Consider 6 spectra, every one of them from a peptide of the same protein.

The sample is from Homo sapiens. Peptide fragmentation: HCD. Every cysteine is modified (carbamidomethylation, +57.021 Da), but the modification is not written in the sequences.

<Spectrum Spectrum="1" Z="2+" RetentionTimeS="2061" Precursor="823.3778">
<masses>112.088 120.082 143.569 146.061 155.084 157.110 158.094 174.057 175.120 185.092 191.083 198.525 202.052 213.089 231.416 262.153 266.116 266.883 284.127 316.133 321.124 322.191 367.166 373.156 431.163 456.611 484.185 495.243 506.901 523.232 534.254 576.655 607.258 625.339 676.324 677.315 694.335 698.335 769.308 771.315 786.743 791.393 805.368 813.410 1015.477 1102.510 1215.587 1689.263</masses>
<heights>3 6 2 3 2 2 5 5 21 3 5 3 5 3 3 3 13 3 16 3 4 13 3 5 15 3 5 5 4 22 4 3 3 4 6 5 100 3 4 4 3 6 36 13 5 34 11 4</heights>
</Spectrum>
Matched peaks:
175.120,y1
262.153,y2
625.339,y5
813.410,y7
1015.477,y9
1102.510,y10
1215.587,y11
213.089,b2
284.127,b3
431.163,b4
157.110,y1-H2O
158.094,y1-NH3
266.116,b3-H2O
367.166,b4-CH4SO
185.092,a2
316.133,internal-PAM(ox)
112.088,R-NH3 immonium
First choice: DPAM(ox)ISSDTSYLSSR
Confidence: 0.99

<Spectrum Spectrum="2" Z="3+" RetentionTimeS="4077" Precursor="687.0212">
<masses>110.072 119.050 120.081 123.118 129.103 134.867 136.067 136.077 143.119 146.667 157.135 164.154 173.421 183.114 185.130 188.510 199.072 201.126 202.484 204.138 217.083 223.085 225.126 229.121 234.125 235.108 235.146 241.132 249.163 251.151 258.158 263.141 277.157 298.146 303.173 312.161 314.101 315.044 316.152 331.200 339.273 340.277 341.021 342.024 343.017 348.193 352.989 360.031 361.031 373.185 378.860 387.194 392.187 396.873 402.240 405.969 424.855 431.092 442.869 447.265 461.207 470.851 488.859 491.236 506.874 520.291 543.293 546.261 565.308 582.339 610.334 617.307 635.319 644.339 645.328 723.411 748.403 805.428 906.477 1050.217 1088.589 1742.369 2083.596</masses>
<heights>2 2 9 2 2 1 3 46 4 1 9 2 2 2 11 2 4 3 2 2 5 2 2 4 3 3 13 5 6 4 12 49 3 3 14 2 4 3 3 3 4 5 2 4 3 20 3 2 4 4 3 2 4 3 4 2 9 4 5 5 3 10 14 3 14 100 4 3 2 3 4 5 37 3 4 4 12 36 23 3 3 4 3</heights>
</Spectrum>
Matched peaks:
263.141,y2
520.291,y4
635.319,y5
748.403,y6
805.428,y7
906.477,y8
185.130,b2
348.193,b3
447.265,b4
610.334,b5
723.411,b6
617.307,y5-H2O
157.135,a2
183.114,internal-VT-H2O
199.072,internal-SE-H2O
201.126,internal-VT
217.083,internal-SE
229.121,internal-LD
235.108,internal-AY
249.163,internal-YL-CO
258.158,internal-TR
277.157,internal-YL
316.152,internal-LDS
373.185,internal-DTR
392.187,internal-YLD
120.081,F immonium
136.077,Y immonium
First choice: LAYVYLDSEVTGLDTRPF
Confidence: 0.99

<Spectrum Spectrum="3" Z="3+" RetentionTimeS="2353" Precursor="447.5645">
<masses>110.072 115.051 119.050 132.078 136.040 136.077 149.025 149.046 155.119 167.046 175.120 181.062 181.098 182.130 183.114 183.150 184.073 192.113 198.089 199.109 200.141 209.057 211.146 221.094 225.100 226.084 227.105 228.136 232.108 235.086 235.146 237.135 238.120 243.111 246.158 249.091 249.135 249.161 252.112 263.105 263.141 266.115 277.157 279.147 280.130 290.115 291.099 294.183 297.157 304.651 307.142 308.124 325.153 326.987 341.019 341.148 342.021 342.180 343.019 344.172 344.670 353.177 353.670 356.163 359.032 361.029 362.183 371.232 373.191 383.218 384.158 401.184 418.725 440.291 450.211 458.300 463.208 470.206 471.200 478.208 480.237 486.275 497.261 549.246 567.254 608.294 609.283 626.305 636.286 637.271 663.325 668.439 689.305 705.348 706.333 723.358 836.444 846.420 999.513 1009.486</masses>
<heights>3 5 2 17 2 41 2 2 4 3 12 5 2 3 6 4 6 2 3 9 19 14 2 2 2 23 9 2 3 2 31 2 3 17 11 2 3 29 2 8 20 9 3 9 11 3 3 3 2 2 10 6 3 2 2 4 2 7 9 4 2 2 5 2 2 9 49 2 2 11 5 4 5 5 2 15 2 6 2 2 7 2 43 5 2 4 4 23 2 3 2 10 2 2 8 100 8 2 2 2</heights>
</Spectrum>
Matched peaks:
175.120,y1
246.158,y2
383.218,y3
192.113,y3++
497.261,y4
249.135,y4++
626.305,y5
723.358,y6
362.183,y6++
836.444,y7
418.725,y7++
999.513,y8
243.111,b2
342.180,b3
480.237,y4-NH3
608.294,y5-H2O
609.283,y5-NH3
304.651,y5-H2O++
705.348,y6-H2O
706.333,y6-NH3
353.177,y6-H2O++
353.670,y6-NH3++
225.100,b2-H2O
226.084,b2-NH3
325.153,b3-NH3
183.150,internal-LP-CO
199.109,internal-PE-CO
200.141,internal-QV-CO
211.146,internal-LP
227.105,internal-PE
228.136,internal-QV
235.146,internal-VY-CO
249.161,internal-YL-CO
252.112,internal-NH
263.141,internal-VY
277.157,internal-YL
341.148,internal-PEN
478.208,internal-PENH
549.246,internal-PENHA
110.072,H immonium
136.077,Y immonium
First choice: NQVYLPENHAR
Confidence: 0.99

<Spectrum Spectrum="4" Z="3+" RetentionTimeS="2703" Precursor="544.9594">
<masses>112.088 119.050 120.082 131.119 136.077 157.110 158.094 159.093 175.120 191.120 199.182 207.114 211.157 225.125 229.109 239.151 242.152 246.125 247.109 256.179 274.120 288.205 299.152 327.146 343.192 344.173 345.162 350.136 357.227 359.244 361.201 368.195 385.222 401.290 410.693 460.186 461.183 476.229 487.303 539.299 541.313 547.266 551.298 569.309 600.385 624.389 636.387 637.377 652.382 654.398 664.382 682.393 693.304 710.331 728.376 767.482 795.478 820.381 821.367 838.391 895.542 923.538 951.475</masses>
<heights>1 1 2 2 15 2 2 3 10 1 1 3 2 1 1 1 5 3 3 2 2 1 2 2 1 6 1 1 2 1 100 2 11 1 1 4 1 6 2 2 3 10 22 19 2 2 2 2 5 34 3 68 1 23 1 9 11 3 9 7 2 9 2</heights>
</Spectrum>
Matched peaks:
175.120,y1
361.201,y2
476.229,y3
547.266,y4
710.331,y5
838.391,y6
951.475,y7
256.179,b2
385.222,b3
569.309,b5
682.393,b6
795.478,b7
923.538,b8
157.110,y1-H2O
158.094,y1-NH3
343.192,y2-H2O
344.173,y2-NH3
693.304,y5-NH3
820.381,y6-H2O
821.367,y6-NH3
410.693,y6-H2O++
239.151,b2-NH3
120.082,b2-NH3++
368.195,b3-NH3
551.298,b5-H2O
664.382,b6-H2O
357.227,a3
541.313,a5
654.398,a6
767.482,a7
895.542,a8
242.152,internal-LQ
350.136,internal-YAD
112.088,R-NH3 immonium
136.077,Y immonium
159.093,W immonium
First choice: RVEPSLLQYADWR
Confidence: 0.99

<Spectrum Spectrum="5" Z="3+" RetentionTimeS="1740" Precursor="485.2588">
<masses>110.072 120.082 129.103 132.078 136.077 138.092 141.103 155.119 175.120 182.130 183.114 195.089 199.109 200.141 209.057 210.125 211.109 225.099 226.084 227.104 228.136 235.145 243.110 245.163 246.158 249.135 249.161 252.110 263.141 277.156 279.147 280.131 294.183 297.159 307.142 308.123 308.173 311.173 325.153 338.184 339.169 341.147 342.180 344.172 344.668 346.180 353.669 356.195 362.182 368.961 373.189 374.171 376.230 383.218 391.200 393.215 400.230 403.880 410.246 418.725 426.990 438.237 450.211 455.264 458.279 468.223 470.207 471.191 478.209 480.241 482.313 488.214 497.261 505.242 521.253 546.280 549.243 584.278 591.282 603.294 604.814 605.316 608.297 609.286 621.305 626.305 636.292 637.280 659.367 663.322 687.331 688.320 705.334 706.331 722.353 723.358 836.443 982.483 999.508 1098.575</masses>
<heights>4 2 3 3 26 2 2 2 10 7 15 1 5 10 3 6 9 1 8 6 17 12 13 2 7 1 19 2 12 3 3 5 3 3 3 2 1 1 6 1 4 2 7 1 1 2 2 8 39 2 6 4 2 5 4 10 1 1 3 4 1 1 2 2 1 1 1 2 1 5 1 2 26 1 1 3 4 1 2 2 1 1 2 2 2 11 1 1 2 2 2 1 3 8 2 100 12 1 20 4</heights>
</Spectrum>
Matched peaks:
175.120,y1
246.158,y2
383.218,y3
497.261,y4
249.135,y4++
626.305,y5
723.358,y6
362.182,y6++
836.443,y7
418.725,y7++
999.508,y8
1098.575,y9
228.136,b2
356.195,b3
455.264,b4
604.814,b10++
608.297,y5-H2O
706.331,y6-NH3
353.669,y6-NH3++
982.483,y8-NH3
210.125,b2-H2O
211.109,b2-NH3
338.184,b3-H2O
339.169,b3-NH3
438.237,b4-NH3
200.141,a2
199.109,internal-PE-CO
227.104,internal-PE
235.145,internal-VY-CO
243.110,internal-NQ
249.161,internal-YL-CO
252.110,internal-NH
263.141,internal-VY
277.156,internal-YL
341.147,internal-PEN
342.180,internal-NQV
391.200,internal-QVY
478.209,internal-PENH
505.242,internal-NQVY
549.243,internal-PENHA
110.072,H immonium
136.077,Y immonium
605.316,b10++ isotope
First choice: INQVYLPENHAR
Confidence: 0.99

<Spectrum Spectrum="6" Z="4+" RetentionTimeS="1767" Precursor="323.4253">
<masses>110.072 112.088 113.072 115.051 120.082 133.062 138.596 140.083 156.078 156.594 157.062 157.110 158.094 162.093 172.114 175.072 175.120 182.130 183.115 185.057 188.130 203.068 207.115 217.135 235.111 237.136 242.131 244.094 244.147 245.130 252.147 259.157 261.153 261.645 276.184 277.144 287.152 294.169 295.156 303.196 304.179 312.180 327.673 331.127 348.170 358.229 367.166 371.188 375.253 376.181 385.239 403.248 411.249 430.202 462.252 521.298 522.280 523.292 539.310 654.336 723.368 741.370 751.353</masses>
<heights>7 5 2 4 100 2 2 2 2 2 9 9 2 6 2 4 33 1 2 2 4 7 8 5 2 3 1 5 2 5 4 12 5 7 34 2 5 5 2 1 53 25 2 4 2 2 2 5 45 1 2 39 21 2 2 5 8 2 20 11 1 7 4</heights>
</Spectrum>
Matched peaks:
175.120,y1
312.180,y2
156.594,y2++
411.249,y3
539.310,y4
654.336,y5
327.673,y5++
741.370,y6
371.188,y6++
304.179,b2
403.248,b3
157.110,y1-H2O
158.094,y1-NH3
294.169,y2-H2O
295.156,y2-NH3
521.298,y4-H2O
522.280,y4-NH3
261.645,y4-NH3++
287.152,b2-NH3
385.239,b3-H2O
276.184,a2
375.253,a3
175.072,internal-SD-CO
185.057,internal-SD-H2O
203.068,internal-SD
207.115,internal-FS-CO
235.111,internal-FS
237.136,internal-VH
244.094,internal-DQ
331.127,internal-SDQ
110.072,H immonium
112.088,R-NH3 immonium
120.082,F immonium
First choice: RFVFSDQVHR
Confidence: 0.99

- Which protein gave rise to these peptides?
  1-aminocyclopropane-1-carboxylate synthase-like protein 1 (ACCS, Q96QU6).

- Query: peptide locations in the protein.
  DPAMISSDTSYLSSR (52-66), RVEPSLLQYADWR (124-136), LAYVYLDSEVTGLDTRPF (210-227), INQVYLPENHAR (373-384), NQVYLPENHAR (374-384), RFVFSDQVHR (457-466).

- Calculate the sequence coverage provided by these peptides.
  Coverage: 68 of 501 residues, 14%.